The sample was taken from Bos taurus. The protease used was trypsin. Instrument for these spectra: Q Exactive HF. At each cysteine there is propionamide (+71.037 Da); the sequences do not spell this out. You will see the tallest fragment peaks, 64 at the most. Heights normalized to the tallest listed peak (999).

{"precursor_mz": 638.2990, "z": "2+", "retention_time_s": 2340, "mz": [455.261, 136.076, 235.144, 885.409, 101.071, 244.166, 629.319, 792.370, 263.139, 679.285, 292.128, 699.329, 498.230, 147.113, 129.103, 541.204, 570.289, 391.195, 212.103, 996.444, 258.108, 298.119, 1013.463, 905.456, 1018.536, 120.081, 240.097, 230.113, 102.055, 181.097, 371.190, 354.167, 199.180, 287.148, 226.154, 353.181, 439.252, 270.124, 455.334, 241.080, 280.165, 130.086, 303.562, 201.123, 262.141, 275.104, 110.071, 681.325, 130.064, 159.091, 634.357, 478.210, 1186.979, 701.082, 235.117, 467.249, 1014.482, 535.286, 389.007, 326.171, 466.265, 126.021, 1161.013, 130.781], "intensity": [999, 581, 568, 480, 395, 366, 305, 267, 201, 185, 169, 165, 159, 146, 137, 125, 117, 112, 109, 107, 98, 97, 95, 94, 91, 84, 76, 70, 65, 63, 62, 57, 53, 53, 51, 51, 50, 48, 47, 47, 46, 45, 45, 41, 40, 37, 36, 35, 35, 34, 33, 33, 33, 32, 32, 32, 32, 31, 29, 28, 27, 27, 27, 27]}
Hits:
#1 VYQWEDPNPK 90%
Modifications: none
Formula: C59H82N14O18
Monoisotopic mass: 1274.5932 Da
Bond coverage: 7 of 9
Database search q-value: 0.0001
Protein match: Fatty acid synthase (FASN, Q71SP7)
Location: 958-967
Protein's organism: Bos taurus
Peak labels:
y1: 147.113
y2: 244.166
y4: 455.261
y5: 570.289
y6: 699.329
y7: 885.409
y8: 1013.463
b2: 263.139
b3: 391.195
y1-H2O: 129.103
y1-NH3: 130.086
y2-H2O: 226.154
y6-H2O: 681.325
y8-NH3: 996.444
y8-H2O++: 498.230
a2: 235.144
internal-PN: 212.103
internal-YQ: 292.128
imm(Q): 101.071
imm(E): 102.055
imm(Y): 136.076
imm(W): 159.091
Likely co-fragmented peptide: QELILSNSEDK, charge 2, m/z 638.32; its peaks: b2 258.108, y2 262.141, b3 371.190, y4 478.210, y6 679.285, y7 792.370, y8 905.456, y9 1018.536